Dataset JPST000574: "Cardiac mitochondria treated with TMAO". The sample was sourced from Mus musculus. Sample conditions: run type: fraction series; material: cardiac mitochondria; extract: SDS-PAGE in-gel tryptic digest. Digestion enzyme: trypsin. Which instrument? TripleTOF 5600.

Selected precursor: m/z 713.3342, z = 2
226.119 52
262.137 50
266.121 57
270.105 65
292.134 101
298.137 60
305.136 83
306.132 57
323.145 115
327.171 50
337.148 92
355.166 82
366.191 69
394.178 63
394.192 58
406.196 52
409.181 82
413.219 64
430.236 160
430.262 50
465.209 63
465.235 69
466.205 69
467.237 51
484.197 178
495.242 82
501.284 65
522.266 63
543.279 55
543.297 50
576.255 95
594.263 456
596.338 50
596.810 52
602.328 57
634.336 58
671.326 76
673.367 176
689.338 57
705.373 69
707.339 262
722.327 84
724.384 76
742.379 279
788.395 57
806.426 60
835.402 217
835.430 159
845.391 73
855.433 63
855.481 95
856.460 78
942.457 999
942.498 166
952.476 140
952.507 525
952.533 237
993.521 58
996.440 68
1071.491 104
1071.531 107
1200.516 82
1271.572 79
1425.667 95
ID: GPAEEPGDATAPGTR 99%
Modified residues: none | Intensity explained: 31% | Bonds covered: 9 of 14 | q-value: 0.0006 | Precursor neutral mass: 1424.654 Da
Fragment ions:
226.119 52 b3
262.137 50 ?
266.121 57 ?
270.105 65 ?
292.134 101 ?
298.137 60 ?
305.136 83 ?
306.132 57 ?
323.145 115 ?
327.171 50 ?
337.148 92 b4-H2O
355.166 82 b4
366.191 69 ?
394.178 63 ?
394.192 58 ?
406.196 52 ?
409.181 82 ?
413.219 64 y4-NH3
430.236 160 y4
430.262 50 ?
465.209 63 ?
465.235 69 ?
466.205 69 ?
467.237 51 ?
484.197 178 b5
495.242 82 ?
501.284 65 y5
522.266 63 ?
543.279 55 ?
543.297 50 ?
576.255 95 ?
594.263 456 ?
596.338 50 ?
596.810 52 ?
602.328 57 y6
634.336 58 ?
671.326 76 ?
673.367 176 y7
689.338 57 ?
705.373 69 ?
707.339 262 ?
722.327 84 ?
724.384 76 ?
742.379 279 ?
788.395 57 y8
806.426 60 ?
835.402 217 ?
835.430 159 ?
845.391 73 ?
855.433 63 ?
855.481 95 ?
856.460 78 ?
942.457 999 y10
942.498 166 ?
952.476 140 ?
952.507 525 ?
952.533 237 ?
993.521 58 ?
996.440 68 b11
1071.491 104 y11
1071.531 107 ?
1200.516 82 ?
1271.572 79 y13
1425.667 95 precursor